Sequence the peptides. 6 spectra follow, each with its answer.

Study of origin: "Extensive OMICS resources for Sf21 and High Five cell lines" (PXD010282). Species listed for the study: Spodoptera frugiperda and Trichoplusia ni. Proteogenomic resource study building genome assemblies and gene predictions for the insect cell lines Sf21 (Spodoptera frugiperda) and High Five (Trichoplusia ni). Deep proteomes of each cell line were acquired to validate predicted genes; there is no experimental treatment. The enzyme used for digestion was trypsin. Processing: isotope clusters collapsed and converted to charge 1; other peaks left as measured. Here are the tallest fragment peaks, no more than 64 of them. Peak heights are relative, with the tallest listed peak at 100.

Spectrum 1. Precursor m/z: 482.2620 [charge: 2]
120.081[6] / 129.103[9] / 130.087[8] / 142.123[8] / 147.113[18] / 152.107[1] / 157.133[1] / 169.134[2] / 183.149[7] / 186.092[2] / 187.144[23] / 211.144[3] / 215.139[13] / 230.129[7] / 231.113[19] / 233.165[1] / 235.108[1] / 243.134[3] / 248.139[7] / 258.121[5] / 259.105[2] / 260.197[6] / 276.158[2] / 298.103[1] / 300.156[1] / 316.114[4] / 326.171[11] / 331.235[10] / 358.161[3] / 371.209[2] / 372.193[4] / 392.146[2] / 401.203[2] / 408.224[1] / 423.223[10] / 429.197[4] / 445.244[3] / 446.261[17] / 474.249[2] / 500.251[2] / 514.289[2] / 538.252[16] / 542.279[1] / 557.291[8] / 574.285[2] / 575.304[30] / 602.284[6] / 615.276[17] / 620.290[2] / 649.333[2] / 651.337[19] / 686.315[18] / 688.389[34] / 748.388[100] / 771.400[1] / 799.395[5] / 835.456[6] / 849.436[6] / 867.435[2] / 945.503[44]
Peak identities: 147.11 y1 | 260.20 y2 | 331.24 y3 | 446.26 y4 | 575.30 y5 | 688.39 y6 | 835.46 y7 | 129.10 y1-H2O | 130.09 y1-NH3 | 557.29 y5-H2O | 258.12 b2-H2O | 259.11 b2-NH3 | 371.21 b3-H2O | 372.19 b3-NH3 | 500.25 b4-H2O | 615.28 b5-H2O | 686.32 b6-H2O | 799.40 b7-H2O | 248.14 a2 | 298.10 internal-EDA-H2O | 300.16 internal-DAL | 316.11 internal-EDA | 358.16 internal-LED | 429.20 internal-LEDA | 120.08 Imm-F
Proposed peptides:
* QFLEDALK, high, 99%
Monoisotopic mass: 962.5073 Da
Bonds covered: 7 of 7

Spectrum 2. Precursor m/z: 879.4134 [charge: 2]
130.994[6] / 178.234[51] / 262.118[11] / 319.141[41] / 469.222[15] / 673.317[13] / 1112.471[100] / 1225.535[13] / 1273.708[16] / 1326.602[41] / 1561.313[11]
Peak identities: 469.22 y3 | 1112.47 y9 | 1225.54 y10 | 1326.60 y11 | 262.12 b2 | 319.14 b3
Proposed peptides:
* FNGLTIGQDEVDYMR, fairly high, 90%
Monoisotopic mass: 1756.8090 Da
Bonds covered: 6 of 14

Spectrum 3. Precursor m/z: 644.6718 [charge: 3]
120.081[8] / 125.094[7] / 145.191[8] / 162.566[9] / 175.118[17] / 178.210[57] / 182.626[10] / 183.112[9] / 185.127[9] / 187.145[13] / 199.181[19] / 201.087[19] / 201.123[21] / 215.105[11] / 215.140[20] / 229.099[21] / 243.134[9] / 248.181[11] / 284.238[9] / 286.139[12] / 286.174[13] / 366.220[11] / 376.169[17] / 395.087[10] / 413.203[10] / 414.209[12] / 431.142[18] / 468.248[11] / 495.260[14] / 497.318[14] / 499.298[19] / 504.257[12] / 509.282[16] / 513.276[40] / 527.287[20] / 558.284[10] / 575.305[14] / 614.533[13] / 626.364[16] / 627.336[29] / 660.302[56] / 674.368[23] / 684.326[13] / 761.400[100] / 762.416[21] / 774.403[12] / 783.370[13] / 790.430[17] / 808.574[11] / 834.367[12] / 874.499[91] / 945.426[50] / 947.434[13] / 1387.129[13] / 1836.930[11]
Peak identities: 504.26 y4 | 575.31 y5 | 674.37 y6 | 761.40 y7 | 874.50 y8 | 660.30 b6 | 945.43 b9 | 558.28 y5-NH3 | 286.14 internal-AVD
Proposed peptides:
* QM[Oxidation]AEIAVDAILSVADLEK, fairly high, 90%
Monoisotopic mass: 1930.9921 Da
Bonds covered: 7 of 17

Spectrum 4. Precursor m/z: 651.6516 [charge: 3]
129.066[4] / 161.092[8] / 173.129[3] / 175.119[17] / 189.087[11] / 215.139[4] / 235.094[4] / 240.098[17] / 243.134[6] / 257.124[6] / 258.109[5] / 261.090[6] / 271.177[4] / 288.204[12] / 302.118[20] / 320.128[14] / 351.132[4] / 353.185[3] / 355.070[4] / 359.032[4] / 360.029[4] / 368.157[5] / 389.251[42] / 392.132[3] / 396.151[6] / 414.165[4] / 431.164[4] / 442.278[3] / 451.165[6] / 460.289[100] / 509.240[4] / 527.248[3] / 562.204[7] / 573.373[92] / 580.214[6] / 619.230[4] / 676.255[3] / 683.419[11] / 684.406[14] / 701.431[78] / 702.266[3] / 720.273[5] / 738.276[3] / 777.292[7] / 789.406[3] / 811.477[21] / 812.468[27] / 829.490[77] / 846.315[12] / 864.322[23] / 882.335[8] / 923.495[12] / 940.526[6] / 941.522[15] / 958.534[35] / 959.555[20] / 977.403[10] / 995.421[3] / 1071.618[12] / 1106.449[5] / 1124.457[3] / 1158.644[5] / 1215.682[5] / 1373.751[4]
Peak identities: 175.12 y1 | 288.20 y2 | 389.25 y3 | 460.29 y4 | 573.37 y5 | 701.43 y6 | 829.49 y7 | 958.53 y8 | 1071.62 y9 | 1158.64 y10 | 1215.68 y11 | 1373.75 y13 | 189.09 b2 | 320.13 b3 | 451.17 b4 | 580.21 b5 | 738.28 b7 | 882.34 b9 | 995.42 b10 | 1124.46 b11 | 271.18 y2-NH3 | 442.28 y4-H2O | 683.42 y6-H2O | 684.41 y6-NH3 | 811.48 y7-H2O | 812.47 y7-NH3 | 940.53 y8-H2O | 302.12 b3-H2O | 562.20 b5-H2O | 720.27 b7-H2O | 777.29 b8-H2O | 864.32 b9-H2O | 977.40 b10-H2O | 1106.45 b11-H2O | 161.09 a2 | 215.14 internal-TL | 240.10 internal-EQ-H2O | 243.13 internal-LE | 257.12 internal-QQ | 258.11 internal-EQ | 261.09 internal-ME | 392.13 internal-MME
Proposed peptides:
* TSMMEGTGSLEQQLATLR, high, 99%
Monoisotopic mass: 1951.9343 Da
Bonds covered: 15 of 17

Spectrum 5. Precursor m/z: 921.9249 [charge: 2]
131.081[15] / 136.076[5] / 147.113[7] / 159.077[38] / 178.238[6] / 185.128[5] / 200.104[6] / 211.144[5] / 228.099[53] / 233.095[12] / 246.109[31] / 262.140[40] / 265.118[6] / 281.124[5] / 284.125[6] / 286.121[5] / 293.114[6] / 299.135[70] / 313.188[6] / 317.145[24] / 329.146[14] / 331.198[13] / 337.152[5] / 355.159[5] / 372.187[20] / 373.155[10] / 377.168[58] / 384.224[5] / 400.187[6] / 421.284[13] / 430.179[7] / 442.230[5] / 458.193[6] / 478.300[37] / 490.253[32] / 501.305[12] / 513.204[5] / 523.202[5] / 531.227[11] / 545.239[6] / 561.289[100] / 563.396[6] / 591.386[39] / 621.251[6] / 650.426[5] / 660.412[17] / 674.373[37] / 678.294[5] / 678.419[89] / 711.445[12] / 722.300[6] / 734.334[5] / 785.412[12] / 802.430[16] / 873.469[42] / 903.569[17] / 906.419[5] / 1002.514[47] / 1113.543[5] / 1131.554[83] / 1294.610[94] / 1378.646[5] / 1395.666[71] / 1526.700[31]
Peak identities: 147.11 y1 | 262.14 y2 | 377.17 y3 | 490.25 y4 | 561.29 y5 | 674.37 y6 | 802.43 y7 | 873.47 y8 | 1002.51 y9 | 1131.55 y10 | 1294.61 y11 | 1395.67 y12 | 1526.70 y13 | 159.08 b2 | 246.11 b3 | 317.15 b4 | 785.41 y7-NH3 | 1113.54 y10-H2O | 1378.65 y12-NH3 | 228.10 b3-H2O | 299.14 b4-H2O | 430.18 b5-H2O | 531.23 b6-H2O | 131.08 a2 | 185.13 internal-IA | 200.10 internal-AQ | 233.10 internal-MT | 265.12 internal-TY | 293.11 internal-YE | 313.19 internal-AQI | 329.15 internal-EAQ | 384.22 internal-AQIA | 442.23 internal-EAQI | 523.20 internal-TYEE | 136.08 Imm-Y
Proposed peptides:
* SASAMTYEEAQIAIDDK, high, 99%
Monoisotopic mass: 1841.8353 Da
Bonds covered: 15 of 16

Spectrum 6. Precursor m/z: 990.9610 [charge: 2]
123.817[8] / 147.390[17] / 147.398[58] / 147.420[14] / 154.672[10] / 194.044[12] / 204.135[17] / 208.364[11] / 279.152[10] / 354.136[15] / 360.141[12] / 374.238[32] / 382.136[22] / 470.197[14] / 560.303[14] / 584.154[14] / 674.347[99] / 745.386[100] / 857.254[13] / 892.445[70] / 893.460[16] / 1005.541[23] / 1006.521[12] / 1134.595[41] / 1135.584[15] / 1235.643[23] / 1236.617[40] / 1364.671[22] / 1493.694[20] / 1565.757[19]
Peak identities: 204.14 y2 | 374.24 y4 | 560.30 y6 | 674.35 y8 | 745.39 y9 | 892.45 y10 | 1005.54 y11 | 1134.60 y12 | 1235.64 y13 | 1364.67 y14 | 1493.69 y15 | 470.20 b6-H2O | 360.14 internal-EET
Proposed peptides:
* SGNGTAEETELFAGGGEGLGK, high, 99%
Monoisotopic mass: 1979.9072 Da
Bonds covered: 11 of 20